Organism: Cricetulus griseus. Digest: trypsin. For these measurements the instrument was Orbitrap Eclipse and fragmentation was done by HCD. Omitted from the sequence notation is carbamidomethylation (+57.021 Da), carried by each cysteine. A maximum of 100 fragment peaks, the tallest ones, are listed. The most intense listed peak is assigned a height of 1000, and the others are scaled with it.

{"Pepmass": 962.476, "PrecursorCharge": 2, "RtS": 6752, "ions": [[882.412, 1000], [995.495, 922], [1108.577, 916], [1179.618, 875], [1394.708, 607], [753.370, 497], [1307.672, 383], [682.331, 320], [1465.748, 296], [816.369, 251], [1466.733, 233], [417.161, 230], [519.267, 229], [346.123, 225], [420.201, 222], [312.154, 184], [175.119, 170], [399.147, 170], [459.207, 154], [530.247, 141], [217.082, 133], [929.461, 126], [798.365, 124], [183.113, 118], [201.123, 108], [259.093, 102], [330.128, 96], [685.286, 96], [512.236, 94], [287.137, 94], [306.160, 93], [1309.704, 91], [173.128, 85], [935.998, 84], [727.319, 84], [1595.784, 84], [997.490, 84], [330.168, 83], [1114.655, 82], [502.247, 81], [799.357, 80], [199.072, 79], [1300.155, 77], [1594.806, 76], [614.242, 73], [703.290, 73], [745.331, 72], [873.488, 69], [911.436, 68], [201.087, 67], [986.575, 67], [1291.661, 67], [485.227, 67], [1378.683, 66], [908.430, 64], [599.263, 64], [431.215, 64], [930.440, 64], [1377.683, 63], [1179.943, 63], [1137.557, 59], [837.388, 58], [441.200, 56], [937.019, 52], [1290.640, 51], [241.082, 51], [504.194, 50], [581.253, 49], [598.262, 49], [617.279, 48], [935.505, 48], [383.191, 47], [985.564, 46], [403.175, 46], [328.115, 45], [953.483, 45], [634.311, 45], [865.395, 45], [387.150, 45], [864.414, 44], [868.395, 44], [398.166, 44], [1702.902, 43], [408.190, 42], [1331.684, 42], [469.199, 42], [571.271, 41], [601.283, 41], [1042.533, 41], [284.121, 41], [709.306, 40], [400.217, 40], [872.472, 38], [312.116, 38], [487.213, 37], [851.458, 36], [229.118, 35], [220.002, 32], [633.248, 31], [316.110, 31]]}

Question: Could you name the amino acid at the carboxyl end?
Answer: Arginine, written R.

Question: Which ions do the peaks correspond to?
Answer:
175.119,y1 +R
306.160,y2 +M
420.201,y3 +N
519.267,y4 +V
682.331,y5 +Y
753.370,y6 +A
882.412,y7 +E
995.495,y8 +I
1108.577,y9 +L
1179.618,y10 +A
1307.672,y11 +Q
1394.708,y12 +S
1465.748,y13 +A
1594.806,y14 +E
201.123,b2 +LS
330.168,b3 +E
459.207,b4 +E
530.247,b5 +A
617.279,b6 +S
745.331,b7 +Q
816.369,b8 +A
929.461,b9 +L
1042.533,b10 +I
403.175,y3-NH3
502.247,y4-NH3
864.414,y7-H2O
865.395,y7-NH3
1290.640,y11-NH3
1377.683,y12-NH3
183.113,b2-H2O
312.154,b3-H2O
441.200,b4-H2O
512.236,b5-H2O
599.263,b6-H2O
727.319,b7-H2O
798.365,b8-H2O
799.357,b8-NH3
911.436,b9-H2O
173.128,a2
431.215,a4
953.483,p-H2O^2+
199.072,int SE-H2O
201.087,int EA
217.082,int SE
241.082,int EE-H2O
259.093,int EE
312.116,int EEA-H2O
328.115,int SEE-H2O
330.128,int EEA
346.123,int SEE
400.217,int SQAL
417.161,int SEEA
1378.683,y12-NH3 13C

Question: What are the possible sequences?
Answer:
- LSEEASQALIEAYVNMR, very high, 99%

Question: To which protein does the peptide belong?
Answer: DNA replication licensing factor MCM4 (H671_4g12056, A0A061I3T5), residues 730 to 746; number of other genes with the same peptide: 1.

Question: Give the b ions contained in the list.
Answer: b2, b3, b4, b5, b6, b7, b8, b9 and b10.

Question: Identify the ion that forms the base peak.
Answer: That's y7 at m/z 882.412, in other words the last 7 residues (EAYVNMR), charge 1+.

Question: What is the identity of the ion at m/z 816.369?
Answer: What appears at m/z 816.369 is b8, namely the first 8 residues (LSEEASQA), charge 1+.